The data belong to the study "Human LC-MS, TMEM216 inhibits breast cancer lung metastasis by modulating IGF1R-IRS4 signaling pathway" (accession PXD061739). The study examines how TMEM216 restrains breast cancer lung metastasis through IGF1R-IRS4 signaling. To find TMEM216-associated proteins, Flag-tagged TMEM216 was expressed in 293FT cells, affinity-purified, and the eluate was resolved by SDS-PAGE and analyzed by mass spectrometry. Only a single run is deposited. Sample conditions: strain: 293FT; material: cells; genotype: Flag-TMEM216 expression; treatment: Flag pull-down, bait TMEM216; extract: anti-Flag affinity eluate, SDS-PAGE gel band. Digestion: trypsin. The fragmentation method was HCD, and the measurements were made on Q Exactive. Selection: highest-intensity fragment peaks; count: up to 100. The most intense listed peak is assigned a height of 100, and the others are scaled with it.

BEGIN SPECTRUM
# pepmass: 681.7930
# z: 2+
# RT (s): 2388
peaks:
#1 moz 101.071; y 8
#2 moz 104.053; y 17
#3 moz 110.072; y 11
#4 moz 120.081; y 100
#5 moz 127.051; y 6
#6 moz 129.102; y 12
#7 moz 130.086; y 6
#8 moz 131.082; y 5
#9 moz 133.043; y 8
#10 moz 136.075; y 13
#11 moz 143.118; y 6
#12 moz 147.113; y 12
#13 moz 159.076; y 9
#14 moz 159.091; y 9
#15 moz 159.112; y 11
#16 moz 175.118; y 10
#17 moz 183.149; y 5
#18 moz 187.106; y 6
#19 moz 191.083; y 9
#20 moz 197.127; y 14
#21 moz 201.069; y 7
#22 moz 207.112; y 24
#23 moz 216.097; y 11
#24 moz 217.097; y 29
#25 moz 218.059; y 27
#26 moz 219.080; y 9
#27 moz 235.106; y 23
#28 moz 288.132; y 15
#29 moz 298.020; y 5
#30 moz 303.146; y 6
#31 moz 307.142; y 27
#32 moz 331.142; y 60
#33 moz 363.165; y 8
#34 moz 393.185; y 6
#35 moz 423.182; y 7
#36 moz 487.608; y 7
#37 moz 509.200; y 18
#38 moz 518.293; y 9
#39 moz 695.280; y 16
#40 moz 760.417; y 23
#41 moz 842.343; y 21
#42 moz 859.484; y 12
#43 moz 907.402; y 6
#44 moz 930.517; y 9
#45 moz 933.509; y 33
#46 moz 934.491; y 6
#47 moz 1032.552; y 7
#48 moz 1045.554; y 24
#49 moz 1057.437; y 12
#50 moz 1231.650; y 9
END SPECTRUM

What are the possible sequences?
1) FSASQFWSDC(cam)K 99%

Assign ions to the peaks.
101.07: immonium Q, 120.08: immonium F, 129.10: y1-H2O, 130.09: y1-NH3, 131.08: int SA-CO, 133.04: immonium C(cam), 147.11: y1, 159.08: int SA, 159.09: immonium W, 207.11: a2, 216.10: int SQ, 217.10: b2-H2O, 235.11: b2, 288.13: b3-H2O, 307.14: y2, 363.17: int SQF, 509.20: y4, 695.28: y5, 842.34: y6, 1057.44: y8

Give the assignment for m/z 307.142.
mz=307.142; ion=y2; description=the last 2 residues (CK), charge 1+